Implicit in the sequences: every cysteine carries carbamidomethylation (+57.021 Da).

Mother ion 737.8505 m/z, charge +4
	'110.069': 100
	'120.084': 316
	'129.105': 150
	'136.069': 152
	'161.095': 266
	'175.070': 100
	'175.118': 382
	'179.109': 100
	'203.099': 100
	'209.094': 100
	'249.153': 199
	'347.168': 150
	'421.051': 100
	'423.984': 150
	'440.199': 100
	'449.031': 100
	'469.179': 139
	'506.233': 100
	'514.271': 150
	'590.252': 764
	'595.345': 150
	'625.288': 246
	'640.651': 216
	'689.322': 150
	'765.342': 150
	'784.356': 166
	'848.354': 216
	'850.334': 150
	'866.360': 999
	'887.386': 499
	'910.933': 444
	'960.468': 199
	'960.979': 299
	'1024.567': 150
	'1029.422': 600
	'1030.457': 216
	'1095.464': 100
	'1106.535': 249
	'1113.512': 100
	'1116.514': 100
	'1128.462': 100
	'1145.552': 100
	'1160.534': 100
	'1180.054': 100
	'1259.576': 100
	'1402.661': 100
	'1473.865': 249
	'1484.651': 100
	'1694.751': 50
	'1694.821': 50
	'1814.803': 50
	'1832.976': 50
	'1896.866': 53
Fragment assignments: 175.118 -> y1 +R | 347.168 -> y3 +GD | 590.252 -> y5 +NE | 866.360 -> y7 +EF | 1029.422 -> y8 +Y | 1484.651 -> y12 | 175.070 -> b2 +SS | 1095.464 -> b10 | 910.933 -> b16²⁺ | 960.468 -> b17²⁺ +V | 640.651 -> b17³⁺ | 1106.535 -> b19²⁺ +YE | 1180.054 -> b20²⁺ +F | 848.354 -> y7-H2O
Peptide call: SSSNDYSRPTKIQELNVYEFNEGDR
Probability: 0.90
Calculated mass: 2947.3584 Da
Error: +4.9 ppm
Share of listed intensity explained: 45%
Bond coverage: 10 of 24
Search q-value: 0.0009

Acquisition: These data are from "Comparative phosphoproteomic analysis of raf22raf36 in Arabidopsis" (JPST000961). This sample is of Arabidopsis thaliana origin. Cleaved with trypsin. Instrument of acquisition: TripleTOF 5600.